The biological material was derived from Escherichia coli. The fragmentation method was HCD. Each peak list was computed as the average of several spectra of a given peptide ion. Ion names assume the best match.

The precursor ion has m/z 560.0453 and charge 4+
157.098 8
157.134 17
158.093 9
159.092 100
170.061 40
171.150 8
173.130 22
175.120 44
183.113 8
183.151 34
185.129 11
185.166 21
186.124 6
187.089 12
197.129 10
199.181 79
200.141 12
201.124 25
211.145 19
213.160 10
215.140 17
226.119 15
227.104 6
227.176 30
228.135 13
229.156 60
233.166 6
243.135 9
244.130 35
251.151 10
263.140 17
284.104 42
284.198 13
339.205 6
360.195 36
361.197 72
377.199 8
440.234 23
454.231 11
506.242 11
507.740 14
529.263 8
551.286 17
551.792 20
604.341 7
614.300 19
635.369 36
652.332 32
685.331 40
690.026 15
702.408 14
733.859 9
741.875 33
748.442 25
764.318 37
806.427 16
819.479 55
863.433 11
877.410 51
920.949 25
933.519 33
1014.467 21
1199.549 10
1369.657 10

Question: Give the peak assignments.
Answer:
| m/z | ion |
|---|---|
| 175.120 | y1 |
| 377.199 | y3 |
| 506.242 | y4 |
| 764.318 | y6 |
| 877.410 | y7 |
| 1014.467 | y8 |
| 507.740 | y8^2 |
| 1199.549 | y10 |
| 1369.657 | y12 |
| 685.331 | y12^2 |
| 741.875 | y13^2 |
| 863.433 | y15^2 |
| 920.949 | y16^2 |
| 614.300 | y16^3 |
| 284.198 | b3 |
| 158.093 | y1-NH3 |

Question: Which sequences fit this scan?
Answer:
- AVIIDDKLGLNAHLEEEMAR - 0.99

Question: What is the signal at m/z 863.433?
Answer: m/z 863.433 is due to y15^2, that is, the last 15 residues (DKLGLNAHLEEEMAR), charge 2+.

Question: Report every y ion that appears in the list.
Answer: y1, y3, y4, y6, y7, y8, y10, y12, y13, y15 and y16.

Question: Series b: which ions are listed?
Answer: b3.